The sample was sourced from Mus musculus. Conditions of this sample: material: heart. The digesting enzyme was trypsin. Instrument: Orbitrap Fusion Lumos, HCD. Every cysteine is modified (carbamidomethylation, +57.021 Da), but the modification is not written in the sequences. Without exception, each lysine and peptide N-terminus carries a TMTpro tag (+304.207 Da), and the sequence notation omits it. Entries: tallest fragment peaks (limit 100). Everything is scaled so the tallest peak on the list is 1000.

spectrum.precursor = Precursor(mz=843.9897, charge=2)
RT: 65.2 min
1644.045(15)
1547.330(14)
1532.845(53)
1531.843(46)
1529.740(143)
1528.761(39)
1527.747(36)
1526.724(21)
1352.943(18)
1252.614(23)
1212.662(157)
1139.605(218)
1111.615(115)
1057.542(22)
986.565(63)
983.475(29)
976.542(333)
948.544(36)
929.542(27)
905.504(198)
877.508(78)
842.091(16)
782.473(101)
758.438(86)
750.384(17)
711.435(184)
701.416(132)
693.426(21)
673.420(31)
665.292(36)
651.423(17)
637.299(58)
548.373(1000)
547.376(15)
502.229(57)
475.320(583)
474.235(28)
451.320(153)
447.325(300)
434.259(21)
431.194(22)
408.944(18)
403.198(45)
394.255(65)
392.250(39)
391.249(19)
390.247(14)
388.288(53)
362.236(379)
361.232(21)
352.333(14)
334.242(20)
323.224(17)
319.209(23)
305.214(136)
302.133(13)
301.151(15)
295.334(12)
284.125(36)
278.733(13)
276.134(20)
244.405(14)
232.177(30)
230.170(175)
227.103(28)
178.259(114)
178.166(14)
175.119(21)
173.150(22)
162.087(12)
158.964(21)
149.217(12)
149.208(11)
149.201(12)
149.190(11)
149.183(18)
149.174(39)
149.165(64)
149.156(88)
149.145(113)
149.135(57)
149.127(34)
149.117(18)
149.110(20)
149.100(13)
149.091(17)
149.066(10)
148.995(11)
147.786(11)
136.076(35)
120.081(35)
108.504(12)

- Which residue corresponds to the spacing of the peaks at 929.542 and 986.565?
  A residue mass of 57.021, that of glycine (G), matches the observed gap of 57.023.

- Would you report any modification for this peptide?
  No reportable modification.

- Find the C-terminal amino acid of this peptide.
  K (lysine).

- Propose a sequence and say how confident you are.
  #1 GLPEGFAYPK (confidence 99%)

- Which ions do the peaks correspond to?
  548.373  y2
475.320  b2
362.236  b1
976.542  b7
447.325  a2
1139.605  b8
905.504  b6
711.435  y3
1212.662  y8
451.320  y1
305.214  whole tag
701.416  b4
1111.615  a8
782.473  y4
758.438  b5
877.508  a6
986.565  y6
502.229  internal PEGFA
948.544  a7
284.125  internal PEG
665.292  internal PEGFAY
136.076  imm Y
120.081  imm F
673.420  a4
227.103  internal PE
929.542  y5
431.194  internal PEGF
693.426  y3-18
276.134  internal GFA
334.242  a1